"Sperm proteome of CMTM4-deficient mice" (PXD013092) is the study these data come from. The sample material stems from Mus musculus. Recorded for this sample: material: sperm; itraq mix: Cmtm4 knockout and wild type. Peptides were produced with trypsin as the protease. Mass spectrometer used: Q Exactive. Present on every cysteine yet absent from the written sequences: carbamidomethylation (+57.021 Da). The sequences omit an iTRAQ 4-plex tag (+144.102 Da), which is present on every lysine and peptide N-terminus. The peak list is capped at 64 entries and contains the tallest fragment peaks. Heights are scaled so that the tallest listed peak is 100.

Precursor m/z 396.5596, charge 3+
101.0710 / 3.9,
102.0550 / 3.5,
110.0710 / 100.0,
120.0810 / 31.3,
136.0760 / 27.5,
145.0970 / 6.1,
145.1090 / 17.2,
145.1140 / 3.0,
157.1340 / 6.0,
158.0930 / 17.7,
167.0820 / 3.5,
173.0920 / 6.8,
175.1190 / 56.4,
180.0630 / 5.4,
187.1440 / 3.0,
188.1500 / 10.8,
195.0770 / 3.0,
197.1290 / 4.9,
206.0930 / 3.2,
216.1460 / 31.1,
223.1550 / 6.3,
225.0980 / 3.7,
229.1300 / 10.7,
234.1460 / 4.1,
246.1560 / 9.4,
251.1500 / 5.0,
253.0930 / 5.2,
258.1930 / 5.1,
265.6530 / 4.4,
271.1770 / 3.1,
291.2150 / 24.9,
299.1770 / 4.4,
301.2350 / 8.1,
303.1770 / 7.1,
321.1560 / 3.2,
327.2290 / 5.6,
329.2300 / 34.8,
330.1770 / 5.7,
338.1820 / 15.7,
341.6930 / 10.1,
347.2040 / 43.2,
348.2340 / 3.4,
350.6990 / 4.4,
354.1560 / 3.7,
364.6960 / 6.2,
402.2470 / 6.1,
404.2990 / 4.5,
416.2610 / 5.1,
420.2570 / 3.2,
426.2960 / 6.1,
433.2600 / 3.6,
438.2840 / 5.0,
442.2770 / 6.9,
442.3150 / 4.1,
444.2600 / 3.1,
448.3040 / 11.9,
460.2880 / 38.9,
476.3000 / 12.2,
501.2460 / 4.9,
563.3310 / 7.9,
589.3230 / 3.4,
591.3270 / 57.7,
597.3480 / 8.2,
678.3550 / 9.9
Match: ALFDHLTAR, near certain
Precursor mass error: -0.9 ppm; Intensity explained: 72%; Backbone bonds with an ion: 8 of 8; Source protein: Lysophospholipase D GDPD1 (Gdpd1, Q9CRY7); Organism: Mus musculus; Order not fixed by the main ion series: none
Peak identities:
110.0710,imm H
120.0810,imm F
145.0970,int TA-CO
145.1090,intact tag
158.0930,y1-NH3
173.0920,int TA
175.1190,y1
188.1500,a1
216.1460,b1
223.1550,int HL-CO
225.0980,int DH-CO
229.1300,y2-NH3
246.1560,y2
251.1500,int HL
253.0930,int DH
299.1770,y5 2+
301.2350,a2
329.2300,b2
330.1770,y3-NH3
347.2040,y3
364.6960,b5 2+
442.2770,y4-H2O
448.3040,a3
460.2880,y4
476.3000,b3
563.3310,a4
591.3270,b4
597.3480,y5